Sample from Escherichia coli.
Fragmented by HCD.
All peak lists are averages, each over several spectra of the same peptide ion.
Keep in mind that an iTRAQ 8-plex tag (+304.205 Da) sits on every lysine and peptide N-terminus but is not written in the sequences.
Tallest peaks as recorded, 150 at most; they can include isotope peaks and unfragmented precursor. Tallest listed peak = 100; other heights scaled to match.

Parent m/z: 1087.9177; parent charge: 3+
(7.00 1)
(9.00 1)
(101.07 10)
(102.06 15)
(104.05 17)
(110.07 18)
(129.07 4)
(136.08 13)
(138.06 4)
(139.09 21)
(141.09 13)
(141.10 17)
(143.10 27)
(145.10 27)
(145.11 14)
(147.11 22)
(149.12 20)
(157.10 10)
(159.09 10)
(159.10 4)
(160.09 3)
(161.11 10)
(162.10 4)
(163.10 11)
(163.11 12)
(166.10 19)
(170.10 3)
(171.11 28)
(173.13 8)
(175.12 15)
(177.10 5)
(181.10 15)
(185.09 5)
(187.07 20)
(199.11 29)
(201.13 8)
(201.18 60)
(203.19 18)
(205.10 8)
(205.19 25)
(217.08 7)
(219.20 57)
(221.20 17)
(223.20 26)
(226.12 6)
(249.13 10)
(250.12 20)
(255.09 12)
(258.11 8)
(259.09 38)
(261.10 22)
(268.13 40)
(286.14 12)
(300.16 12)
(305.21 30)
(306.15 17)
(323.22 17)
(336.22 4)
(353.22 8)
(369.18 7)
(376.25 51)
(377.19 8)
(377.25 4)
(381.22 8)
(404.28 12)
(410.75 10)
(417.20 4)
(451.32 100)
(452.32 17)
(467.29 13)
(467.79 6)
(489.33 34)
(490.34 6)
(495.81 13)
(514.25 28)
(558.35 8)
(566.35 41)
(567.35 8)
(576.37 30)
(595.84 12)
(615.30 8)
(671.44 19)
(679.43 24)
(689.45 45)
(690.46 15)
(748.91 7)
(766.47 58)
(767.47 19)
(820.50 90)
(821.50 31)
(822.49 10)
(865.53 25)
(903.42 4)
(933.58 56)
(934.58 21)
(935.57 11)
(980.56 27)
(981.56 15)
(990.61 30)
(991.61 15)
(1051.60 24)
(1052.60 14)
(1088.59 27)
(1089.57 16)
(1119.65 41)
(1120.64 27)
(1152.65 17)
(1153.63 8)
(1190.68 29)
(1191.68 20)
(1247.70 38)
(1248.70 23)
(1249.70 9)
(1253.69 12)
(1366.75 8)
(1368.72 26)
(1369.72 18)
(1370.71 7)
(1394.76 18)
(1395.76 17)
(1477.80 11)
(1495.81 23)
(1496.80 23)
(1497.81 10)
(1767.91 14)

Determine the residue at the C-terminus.
Lysine, written K.

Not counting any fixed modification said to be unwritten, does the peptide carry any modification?
No, there is none to report.

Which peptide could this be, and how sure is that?
ALSLMLGEAGFTPTSIDTTADVSLDK
Confidence: firm, 99%
Alternatives: none close

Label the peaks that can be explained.
mz,ion
101.07,int AG-CO
102.06,Imm-E
104.05,Imm-M
129.07,int AG
171.11,int LG
173.13,int LS-CO
177.10,int GF-CO
181.10,int TP-H2O
187.07,int GE
199.11,int TP
201.13,int LS
205.10,int GF
217.08,int DT
249.13,int FT
258.11,int GEA
268.13,int PTS-H2O
286.14,int PTS
300.16,int LGE
305.21,cleaved tag
306.15,int GFT
376.25,b1
377.19,int AGFT
377.25,b1+i
417.20,int TSID
451.32,y1
452.32,y1+i
489.33,b2
490.34,b2+i
514.25,int PTSID
558.35,b3-H2O
566.35,y2
567.35,y2+i
576.37,b3
615.30,int PTSIDT
671.44,b4-H2O
679.43,y3
689.45,b4
690.46,b4+i
766.47,y4
767.47,y4+i
820.50,b5
821.50,b5+i
822.49,b5+2i
865.53,y5
933.58,b6
934.58,b6+i
935.57,b6+2i
980.56,y6
981.56,y6+i
990.61,b7
991.61,b7+i
1051.60,y7
1052.60,y7+i
1119.65,b8
1120.64,b8+i
1152.65,y8
1190.68,b9
1191.68,b9+i
1247.70,b10
1248.70,b10+i
1249.70,b10+2i
1253.69,y9
1368.72,y10
1369.72,y10+i
1370.71,y10+2i
1394.76,b11
1395.76,b11+i
1477.80,b12-H2O
1495.81,b12
1496.80,b12+i
1497.81,b12+2i